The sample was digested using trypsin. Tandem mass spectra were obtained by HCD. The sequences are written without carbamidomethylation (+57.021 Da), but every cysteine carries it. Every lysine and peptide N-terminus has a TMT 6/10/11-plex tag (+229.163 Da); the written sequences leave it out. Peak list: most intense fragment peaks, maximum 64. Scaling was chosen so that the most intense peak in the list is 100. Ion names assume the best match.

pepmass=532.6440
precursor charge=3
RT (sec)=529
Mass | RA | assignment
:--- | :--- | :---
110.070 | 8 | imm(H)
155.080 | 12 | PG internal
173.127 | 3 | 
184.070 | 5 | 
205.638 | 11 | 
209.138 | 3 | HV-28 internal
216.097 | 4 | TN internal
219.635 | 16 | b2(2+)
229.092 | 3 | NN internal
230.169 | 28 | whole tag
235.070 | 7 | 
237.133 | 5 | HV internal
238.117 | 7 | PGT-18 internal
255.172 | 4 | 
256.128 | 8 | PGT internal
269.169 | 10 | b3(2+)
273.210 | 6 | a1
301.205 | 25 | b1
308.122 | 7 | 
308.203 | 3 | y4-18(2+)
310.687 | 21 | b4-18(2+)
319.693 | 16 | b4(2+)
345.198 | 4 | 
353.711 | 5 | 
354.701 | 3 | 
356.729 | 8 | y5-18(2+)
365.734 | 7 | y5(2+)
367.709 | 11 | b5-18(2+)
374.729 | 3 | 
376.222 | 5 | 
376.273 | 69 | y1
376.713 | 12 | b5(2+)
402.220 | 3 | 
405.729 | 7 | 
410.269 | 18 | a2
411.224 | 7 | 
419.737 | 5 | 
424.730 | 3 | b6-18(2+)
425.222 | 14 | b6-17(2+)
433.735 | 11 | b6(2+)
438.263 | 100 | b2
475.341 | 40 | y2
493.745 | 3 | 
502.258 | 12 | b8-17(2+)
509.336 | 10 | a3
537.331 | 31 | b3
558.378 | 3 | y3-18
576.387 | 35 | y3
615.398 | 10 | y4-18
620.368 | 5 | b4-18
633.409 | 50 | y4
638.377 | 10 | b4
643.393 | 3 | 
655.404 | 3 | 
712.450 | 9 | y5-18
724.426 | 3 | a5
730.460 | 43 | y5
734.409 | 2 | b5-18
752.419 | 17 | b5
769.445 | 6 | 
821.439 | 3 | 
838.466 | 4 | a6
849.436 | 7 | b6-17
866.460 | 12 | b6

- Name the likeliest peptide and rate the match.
  AHVTNNPGTVK
Estimated probability: 0.99
Could also be: none in contention

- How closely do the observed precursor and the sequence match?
  By calculation the m/z is 532.6472, which means an error of -6.0 ppm.